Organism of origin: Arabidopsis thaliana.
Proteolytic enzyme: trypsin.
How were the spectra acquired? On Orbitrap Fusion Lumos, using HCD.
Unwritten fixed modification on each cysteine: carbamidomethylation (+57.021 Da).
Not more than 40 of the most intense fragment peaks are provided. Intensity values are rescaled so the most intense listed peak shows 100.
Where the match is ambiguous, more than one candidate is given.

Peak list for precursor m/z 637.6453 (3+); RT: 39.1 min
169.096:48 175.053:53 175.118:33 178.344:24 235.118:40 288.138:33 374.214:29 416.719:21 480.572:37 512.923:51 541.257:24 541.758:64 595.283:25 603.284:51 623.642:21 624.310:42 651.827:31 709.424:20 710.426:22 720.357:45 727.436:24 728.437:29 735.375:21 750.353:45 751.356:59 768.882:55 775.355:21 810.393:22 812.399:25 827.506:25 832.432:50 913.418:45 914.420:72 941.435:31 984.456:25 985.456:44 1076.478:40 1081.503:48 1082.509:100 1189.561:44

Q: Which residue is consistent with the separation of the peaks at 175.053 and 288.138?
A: The gap equals 113.085 and corresponds to leucine or isoleucine (L/I), which has a residue mass of 113.084.

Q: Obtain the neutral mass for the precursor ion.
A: Neutral mass = 3 × (m/z − 1.00728) = 1909.914 Da.

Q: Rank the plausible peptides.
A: [+43.0058]-MLSPHILGEEHYNTAR
Chance of being right: 90%

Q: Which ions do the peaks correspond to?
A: 175.053 b1, 175.118 y1, 288.138 b2, 512.923 y13³⁺, 595.283 y10²⁺, 624.310 y5, 651.827 y11²⁺, 720.357 y12²⁺, 768.882 y13²⁺, 812.399 y14²⁺, 1076.478 y9, 1189.561 y10